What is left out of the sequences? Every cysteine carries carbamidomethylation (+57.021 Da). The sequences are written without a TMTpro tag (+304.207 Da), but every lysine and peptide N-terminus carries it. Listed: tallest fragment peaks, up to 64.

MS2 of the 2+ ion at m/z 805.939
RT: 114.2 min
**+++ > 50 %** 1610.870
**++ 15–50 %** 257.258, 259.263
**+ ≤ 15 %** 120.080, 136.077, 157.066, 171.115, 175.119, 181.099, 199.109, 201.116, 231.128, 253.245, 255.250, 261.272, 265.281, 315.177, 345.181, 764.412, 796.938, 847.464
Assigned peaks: 120.080 = imm(F), 175.119 = y1, 764.412 = b5, 796.938 = prec-H2O++, 847.464 = y7, 1610.870 = prec
Peptide matches: {"GISSDPTVFLDR": "toss-up, 60%"}

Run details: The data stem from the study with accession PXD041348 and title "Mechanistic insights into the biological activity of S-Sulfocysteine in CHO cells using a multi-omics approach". Biological source: Cricetulus griseus. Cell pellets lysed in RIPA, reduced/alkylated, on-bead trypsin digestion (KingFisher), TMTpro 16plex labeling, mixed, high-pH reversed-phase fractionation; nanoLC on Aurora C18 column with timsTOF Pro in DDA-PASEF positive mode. Recorded for this sample: run type: fraction series; strain: CHO-K1 GS; material: cells; extract: tryptic peptides, high pH reversed-phase fraction; fraction: fraction 2. Enzymatic digestion was performed using trypsin. Data acquired on timsTOF Pro.